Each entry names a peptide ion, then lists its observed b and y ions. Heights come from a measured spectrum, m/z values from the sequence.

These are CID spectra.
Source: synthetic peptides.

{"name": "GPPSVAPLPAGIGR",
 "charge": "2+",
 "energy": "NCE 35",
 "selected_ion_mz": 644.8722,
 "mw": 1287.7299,
 "mz": [232.1404, 252.1343, 339.1663, 402.2459, 438.2347, 509.2718, 567.8351, 570.3358, 616.3615, 683.4199, 719.4086, 780.4727, 851.5098, 950.5782, 1037.6102, 1057.6040, 1134.6630],
 "intensity": [20, 10, 20, 30, 180, 420, 60, 140, 20, 10, 90, 999, 689, 50, 40, 30, 130],
 "ion": ["y2", "b3", "b4", "y4", "b5", "b6", "y12^2+", "y6", "y13^2+", "y7", "b8", "y8", "y9", "y10", "y11", "b12", "y12"]}

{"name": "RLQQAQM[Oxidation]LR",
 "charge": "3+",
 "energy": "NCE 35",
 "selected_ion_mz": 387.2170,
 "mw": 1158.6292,
 "mz": [175.1190, 199.6292, 218.1228, 263.6584, 270.1924, 282.1521, 288.2030, 299.1770, 317.6707, 363.2063, 381.7000, 398.2510, 435.2384, 436.7240, 445.7293, 493.2660, 502.2713, 526.3096, 563.2970, 597.3467, 634.3341, 762.3927],
 "intensity": [140, 30, 10, 420, 110, 150, 150, 709, 210, 230, 270, 270, 440, 180, 60, 70, 20, 539, 999, 90, 150, 20],
 "ion": ["y1", "b3^2+", "y3^2+", "b4^2+", "b2", "y4^2+", "y2", "b5^2+", "y5^2+", "b6^2+", "y6^2+", "b3", "y3", "b7^2+", "y7^2+", "b8^2+", "y8^2+", "b4", "y4", "b5", "y5", "y6"]}

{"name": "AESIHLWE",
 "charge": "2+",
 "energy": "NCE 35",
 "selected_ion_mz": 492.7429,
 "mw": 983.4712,
 "mz": [148.0604, 201.0870, 269.6346, 288.1190, 292.6450, 326.1767, 334.1397, 349.1870, 392.7030, 401.2031, 419.2163, 447.2238, 457.2243, 538.2620, 584.2827, 651.3461, 697.3668, 784.3988, 837.4254],
 "intensity": [200, 390, 40, 50, 10, 20, 180, 10, 100, 90, 340, 140, 140, 110, 140, 220, 70, 999, 869],
 "ion": ["y1", "b2", "b5^2+", "b3", "y4^2+", "b6^2+", "y2", "y5^2+", "y6^2+", "b4", "b7^2+", "y3", "y7^2+", "b5", "y4", "b6", "y5", "y6", "b7"]}

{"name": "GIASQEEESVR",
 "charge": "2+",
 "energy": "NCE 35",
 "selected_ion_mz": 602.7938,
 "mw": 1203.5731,
 "mz": [175.1190, 242.1499, 274.1874, 310.1559, 329.1819, 361.2194, 374.6772, 438.7065, 457.2405, 482.2225, 490.2620, 517.7411, 574.2831, 586.2831, 619.3046, 715.3257, 748.3472, 844.3683, 876.4058, 931.4003, 963.4378, 1030.4688, 1034.4749],
 "intensity": [60, 130, 100, 10, 90, 400, 20, 90, 370, 190, 270, 999, 939, 260, 360, 90, 619, 190, 290, 80, 569, 180, 410],
 "ion": ["y1", "b3", "y2", "y5^2+", "b4", "y3", "y6^2+", "y7^2+", "b5", "y8^2+", "y4", "y9^2+", "y10^2+", "b6", "y5", "b7", "y6", "b8", "y7", "b9", "y8", "b10", "y9"]}

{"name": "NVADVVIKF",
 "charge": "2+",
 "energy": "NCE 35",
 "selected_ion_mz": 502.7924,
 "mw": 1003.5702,
 "mz": [166.0863, 214.1186, 285.1557, 294.1812, 396.2367, 400.1827, 407.2653, 420.2529, 445.7709, 598.3195, 605.4021, 711.4036, 720.4291, 791.4662, 839.4985],
 "intensity": [150, 310, 60, 160, 10, 30, 60, 440, 120, 80, 50, 310, 110, 999, 360],
 "ion": ["y1", "b2", "b3", "y2", "y7^2+", "b4", "y3", "b8^2+", "y8^2+", "b6", "y5", "b7", "y6", "y7", "b8"]}

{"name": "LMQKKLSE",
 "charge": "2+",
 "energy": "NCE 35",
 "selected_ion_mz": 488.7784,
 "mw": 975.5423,
 "mz": [148.0604, 235.0925, 245.1318, 348.1765, 366.7162, 371.7358, 373.1904, 415.2519, 432.2364, 476.2715, 501.2854, 604.3665, 629.3803, 732.4250, 742.4644, 829.4964, 863.4655],
 "intensity": [40, 450, 190, 50, 230, 50, 80, 210, 999, 210, 20, 430, 100, 669, 230, 70, 90],
 "ion": ["y1", "y2", "b2", "y3", "y6^2+", "b6^2+", "b3", "b7^2+", "y7^2+", "y4", "b4", "y5", "b5", "y6", "b6", "b7", "y7"]}

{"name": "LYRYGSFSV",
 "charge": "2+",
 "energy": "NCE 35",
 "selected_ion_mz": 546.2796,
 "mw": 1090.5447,
 "mz": [205.1183, 277.1547, 352.1867, 370.6899, 408.2060, 433.2558, 439.2187, 444.2242, 487.7402, 489.7376, 496.2402, 596.3191, 653.3406, 659.3035, 740.3726, 815.4046, 887.4410, 974.4730, 978.4680],
 "intensity": [360, 100, 90, 10, 20, 539, 40, 110, 969, 40, 110, 130, 180, 370, 280, 420, 999, 350, 70],
 "ion": ["y2", "b2", "y3", "b6^2+", "y7^2+", "b3", "y4", "b7^2+", "b8^2+", "y8^2+", "y5", "b4", "b5", "y6", "b6", "y7", "b7", "b8", "y8"]}

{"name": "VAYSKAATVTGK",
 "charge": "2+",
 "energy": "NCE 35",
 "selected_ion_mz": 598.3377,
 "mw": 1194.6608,
 "mz": [204.1343, 305.1819, 334.1761, 388.2372, 404.2504, 421.2082, 431.7533, 496.7742, 505.2980, 513.2849, 525.2849, 548.8035, 549.3031, 576.3351, 620.3402, 647.3723, 691.3774, 775.4672, 792.4250, 862.4993, 891.4935, 992.5411, 1049.5626],
 "intensity": [86, 190, 138, 103, 103, 103, 103, 17, 207, 34, 34, 52, 190, 603, 138, 999, 121, 379, 69, 586, 172, 103, 69],
 "ion": ["y2", "y3", "b3", "y8^2+", "y4", "b4", "y9^2+", "b10^2+", "y5", "y10^2+", "b11^2+", "y11^2+", "b5", "y6", "b6", "y7", "b7", "y8", "b8", "y9", "b9", "b10", "b11"]}